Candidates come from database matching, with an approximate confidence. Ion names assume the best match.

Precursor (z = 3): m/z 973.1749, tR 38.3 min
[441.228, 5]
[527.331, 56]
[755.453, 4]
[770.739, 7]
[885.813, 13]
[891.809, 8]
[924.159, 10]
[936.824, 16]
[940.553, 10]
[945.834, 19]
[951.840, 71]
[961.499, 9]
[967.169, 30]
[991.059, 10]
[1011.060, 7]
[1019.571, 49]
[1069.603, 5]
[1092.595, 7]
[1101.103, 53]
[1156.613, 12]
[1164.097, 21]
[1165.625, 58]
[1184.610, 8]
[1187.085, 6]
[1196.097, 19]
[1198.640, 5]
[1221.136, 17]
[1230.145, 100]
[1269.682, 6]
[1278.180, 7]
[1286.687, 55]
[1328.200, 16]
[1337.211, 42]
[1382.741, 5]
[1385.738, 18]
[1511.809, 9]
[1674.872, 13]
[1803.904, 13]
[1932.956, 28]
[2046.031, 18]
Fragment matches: y5+ 527.331; y7+ +LD 755.453; y9+ +GK 940.553; y10+ +E 1069.603; y11+ +E 1198.640; y12+ +A 1269.682; y13+ +L 1382.741; b21++ 1196.097; b21-H2O++ 1187.085; precursor-H2O+++ 967.169
Possible sequences: {"MPTLEEYGTNLTK(+57.02)LAEEGKLDPVVGR": 0.15, "M(+57.02)PTLEEYGTNLTKLAEEGKLDPVVGR": 0.05, "MPTLE(+57.02)EYGTNLTKLAEEGKLDPVVGR": 0.05, "MPTLEE(+57.02)YGTNLTKLAEEGKLDPVVGR": 0.05}
Localization is not certain.

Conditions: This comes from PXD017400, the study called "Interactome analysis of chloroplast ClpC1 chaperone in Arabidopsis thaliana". Material from Arabidopsis thaliana was analysed. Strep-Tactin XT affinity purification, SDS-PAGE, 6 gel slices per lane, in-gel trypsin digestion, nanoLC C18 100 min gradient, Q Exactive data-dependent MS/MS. The proteins had been digested by trypsin. MS/MS acquired on Q Exactive.